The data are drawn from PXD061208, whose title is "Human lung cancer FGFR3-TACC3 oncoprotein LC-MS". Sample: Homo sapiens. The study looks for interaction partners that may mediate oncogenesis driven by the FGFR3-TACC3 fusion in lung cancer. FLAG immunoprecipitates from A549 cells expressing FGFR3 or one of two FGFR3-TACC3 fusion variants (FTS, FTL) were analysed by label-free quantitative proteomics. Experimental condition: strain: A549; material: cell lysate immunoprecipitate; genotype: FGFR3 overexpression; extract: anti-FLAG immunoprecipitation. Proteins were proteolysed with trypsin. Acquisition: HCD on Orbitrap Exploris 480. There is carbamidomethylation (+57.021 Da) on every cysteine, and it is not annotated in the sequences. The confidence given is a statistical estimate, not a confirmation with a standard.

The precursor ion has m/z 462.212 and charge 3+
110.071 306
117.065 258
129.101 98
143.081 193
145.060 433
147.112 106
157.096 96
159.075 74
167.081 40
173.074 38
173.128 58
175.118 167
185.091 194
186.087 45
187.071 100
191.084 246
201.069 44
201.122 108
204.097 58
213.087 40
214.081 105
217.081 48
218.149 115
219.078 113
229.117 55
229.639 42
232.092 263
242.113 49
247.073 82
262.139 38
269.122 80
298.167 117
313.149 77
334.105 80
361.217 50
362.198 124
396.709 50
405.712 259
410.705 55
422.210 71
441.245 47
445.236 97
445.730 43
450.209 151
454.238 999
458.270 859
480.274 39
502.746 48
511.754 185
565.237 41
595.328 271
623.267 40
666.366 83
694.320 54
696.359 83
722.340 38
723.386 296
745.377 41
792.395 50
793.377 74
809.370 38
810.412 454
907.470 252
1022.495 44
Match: SGSMDPSGAHPSVR
Reliability: 99%
Formula: C55H89N19O21S
Calculated mass: 1383.6201 Da
Explained intensity: 80%
From protein: KH domain-containing, RNA-binding, signal transduction-associated protein 1 (KHDRBS1, Q07666)
Protein positions: 18-31
Measured neutral mass: 1383.614 Da
Residues whose order the peaks leave open: S1-G2, S12-V13
Fragment annotation:
110.071 306 immonium H
117.065 258 a_2
129.101 98 unknown
143.081 193 unknown
145.060 433 b_2
147.112 106 unknown
157.096 96 int PS-CO
159.075 74 unknown
167.081 40 int PS-H2O
173.074 38 unknown
173.128 58 unknown
175.118 167 y_1
185.091 194 int PS
186.087 45 unknown
187.071 100 unknown
191.084 246 int SM-CO
201.069 44 int SM-H2O
201.122 108 unknown
204.097 58 a_3
213.087 40 int DP
214.081 105 b_3-H2O
217.081 48 unknown
218.149 115 unknown
219.078 113 int SM
229.117 55 unknown
229.639 42 y_4++
232.092 263 b_3
242.113 49 int PSG
247.073 82 int MD
262.139 38 unknown
269.122 80 unknown
298.167 117 y_5++
313.149 77 int PSGA
334.105 80 int SMD
361.217 50 y_3
362.198 124 y_7++
396.709 50 y_8-H2O++
405.712 259 y_8++
410.705 55 unknown
422.210 71 unknown
441.245 47 y_4-NH3
445.236 97 y_9-H2O++
445.730 43 y_9-NH3++
450.209 151 int PSGAH
454.238 999 y_9++
458.270 859 y_4
480.274 39 unknown
502.746 48 y_10-H2O++
511.754 185 y_10++
565.237 41 unknown
595.328 271 y_5
623.267 40 unknown
666.366 83 y_6
694.320 54 unknown
696.359 83 unknown
722.340 38 unknown
723.386 296 y_7
745.377 41 unknown
792.395 50 unknown
793.377 74 unknown
809.370 38 unknown
810.412 454 y_8
907.470 252 y_9
1022.495 44 y_10